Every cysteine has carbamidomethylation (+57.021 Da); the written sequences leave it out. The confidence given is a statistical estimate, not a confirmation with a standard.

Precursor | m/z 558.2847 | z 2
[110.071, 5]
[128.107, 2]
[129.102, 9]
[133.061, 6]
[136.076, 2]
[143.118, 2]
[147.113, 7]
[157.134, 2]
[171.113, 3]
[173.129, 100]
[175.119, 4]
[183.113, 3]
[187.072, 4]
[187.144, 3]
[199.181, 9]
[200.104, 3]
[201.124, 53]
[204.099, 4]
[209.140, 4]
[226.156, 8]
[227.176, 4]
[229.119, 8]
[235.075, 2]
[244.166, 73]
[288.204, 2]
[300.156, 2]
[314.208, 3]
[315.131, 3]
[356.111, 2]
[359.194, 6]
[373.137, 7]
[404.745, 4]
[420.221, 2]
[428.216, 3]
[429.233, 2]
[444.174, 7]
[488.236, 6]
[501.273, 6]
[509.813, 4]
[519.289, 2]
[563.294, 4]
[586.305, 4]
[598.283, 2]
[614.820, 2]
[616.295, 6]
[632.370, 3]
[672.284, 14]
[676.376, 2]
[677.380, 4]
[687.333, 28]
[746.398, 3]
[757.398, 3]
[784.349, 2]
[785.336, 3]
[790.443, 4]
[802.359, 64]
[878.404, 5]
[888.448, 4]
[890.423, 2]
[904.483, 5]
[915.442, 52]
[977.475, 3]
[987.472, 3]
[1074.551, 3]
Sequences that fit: {"SLIDAQEDPK": 0.99}
PTMs: none; Monoisotopic mass: 1114.5506 Da; Mass error: +3.8 ppm; Share of listed intensity explained: 79%; Bond coverage: 8 of 9; Residues whose order the peaks leave open: S1-L2
Interpreted peaks: 129.102 (y1-H2O); 147.113 (y1); 173.129 (a2); 183.113 (b2-H2O); 187.072 (int. DA); 199.181 (int. LI-CO); 200.104 (int. AQ); 201.124 (b2); 226.156 (y2-H2O); 227.176 (int. LI); 229.119 (int. ID); 244.166 (y2); 300.156 (int. IDA); 314.208 (b3); 315.131 (int. DAQ); 359.194 (y3); 373.137 (int. QED); 428.216 (int. IDAQ); 429.233 (b4); 444.174 (int. DAQE); 488.236 (y4); 598.283 (y5-H2O); 616.295 (y5); 687.333 (y6); 784.349 (y7-H2O); 785.336 (y7-NH3); 802.359 (y7); 915.442 (y8)

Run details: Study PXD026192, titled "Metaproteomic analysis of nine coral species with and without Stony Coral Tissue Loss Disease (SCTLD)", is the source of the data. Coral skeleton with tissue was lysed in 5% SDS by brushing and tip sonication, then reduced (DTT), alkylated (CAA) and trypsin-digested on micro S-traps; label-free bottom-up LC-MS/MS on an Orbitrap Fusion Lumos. Sample conditions: organism: Pseudodiploria clivosa; material: coral nubbin (tissue with skeleton). Protease: trypsin. Instrument of acquisition: Orbitrap Fusion Lumos.